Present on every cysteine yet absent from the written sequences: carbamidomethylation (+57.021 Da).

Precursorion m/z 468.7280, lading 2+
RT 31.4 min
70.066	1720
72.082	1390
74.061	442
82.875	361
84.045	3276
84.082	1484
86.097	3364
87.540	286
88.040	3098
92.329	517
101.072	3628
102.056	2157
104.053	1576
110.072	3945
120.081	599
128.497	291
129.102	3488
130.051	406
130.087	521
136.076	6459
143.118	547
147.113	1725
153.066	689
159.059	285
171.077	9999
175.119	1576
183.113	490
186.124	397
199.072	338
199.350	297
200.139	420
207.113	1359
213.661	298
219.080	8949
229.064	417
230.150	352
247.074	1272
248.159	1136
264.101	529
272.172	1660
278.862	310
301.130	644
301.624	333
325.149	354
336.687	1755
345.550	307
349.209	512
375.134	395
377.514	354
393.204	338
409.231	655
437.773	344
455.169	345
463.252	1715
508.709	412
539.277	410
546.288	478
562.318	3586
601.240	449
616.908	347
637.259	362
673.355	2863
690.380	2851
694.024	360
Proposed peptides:
1. DMQVNTTK	almost certain, 99%
Mods: none; Elemental formula: C37H65N11O15S; Monoisotopic mass: 935.4382 Da; Precursor error: +3.4 ppm; Cleavages seen: 6 of 7; From protein: Lysosomal dipeptide transporter MFSD1 (Mfsd1, Q9DC37); Neutral mass: 935.441 Da; Order not shown by the fragments: D1-M2
Marked peaks: {"219.080": "a2", "101.072": "immonium Q", "562.318": "y5", "129.102": "y1-H2O", "84.045": "immonium Q-NH3", "88.040": "a1", "673.355": "y6-NH3", "690.380": "y6", "336.687": "y6-H2O++", "147.113": "y1", "463.252": "y4", "104.053": "immonium M", "84.082": "immonium K-NH3", "72.082": "immonium V", "247.074": "b2", "248.159": "y2", "130.087": "y1-NH3", "349.209": "y3", "74.061": "immonium T", "229.064": "b2-H2O", "375.134": "b3", "230.150": "y2-H2O"}

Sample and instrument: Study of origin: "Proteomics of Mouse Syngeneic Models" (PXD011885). The analysed material came from Mus musculus. Sample details: strain: LLCsr; tumor type: lung cancer; extract: membrane-enriched fraction. The peptides result from digestion with trypsin. Setup: Q Exactive, HCD.